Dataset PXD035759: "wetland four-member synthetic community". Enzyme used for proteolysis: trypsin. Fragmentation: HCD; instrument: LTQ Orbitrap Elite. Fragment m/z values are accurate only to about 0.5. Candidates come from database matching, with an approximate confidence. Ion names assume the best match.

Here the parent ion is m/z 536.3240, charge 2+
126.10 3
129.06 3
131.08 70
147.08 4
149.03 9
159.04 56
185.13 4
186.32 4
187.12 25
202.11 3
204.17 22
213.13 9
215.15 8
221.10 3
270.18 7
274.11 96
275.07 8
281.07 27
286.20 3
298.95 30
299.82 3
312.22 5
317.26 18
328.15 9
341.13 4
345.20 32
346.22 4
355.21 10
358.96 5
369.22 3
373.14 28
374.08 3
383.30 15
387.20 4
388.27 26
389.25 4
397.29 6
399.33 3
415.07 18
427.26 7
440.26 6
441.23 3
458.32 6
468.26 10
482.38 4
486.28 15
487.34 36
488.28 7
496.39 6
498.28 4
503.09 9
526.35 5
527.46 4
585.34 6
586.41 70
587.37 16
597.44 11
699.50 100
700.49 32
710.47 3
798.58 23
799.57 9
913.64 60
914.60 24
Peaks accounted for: 699.50 y7+, 274.11 b3+, 586.41 y6+, 131.08 a2+, 913.64 y9+, 159.04 b2+, 487.34 y5+, 345.20 a4+, 700.49 y7+ M+1, 373.14 b4+, 388.27 y4+, 187.12 y2-NH3+, 914.60 y9+ M+1, 798.58 y8+, 204.17 y2+, 317.26 y3+, 587.37 y6+ M+1, 486.28 b5+, 355.21 b4-H2O+, 468.26 b5-H2O+, 799.57 y8+ M+1, 488.28 y5+ M+1, 585.34 b6+, 458.32 a5+, 147.08 y1+, 389.25 y4+ M+1, 374.08 b4+ M+1, 129.06 y1-H2O+
Possible identities:
* SADVLVVAIGK (confident, 99%)
Modifications: none; Error: -0.1 ppm; Intensity explained: 76%; Bonds covered: 9 of 10; Source protein: Bifunctional protein FolD (folD, B8I761); Location: 201-211; Protein's organism: Ruminiclostridium cellulolyticum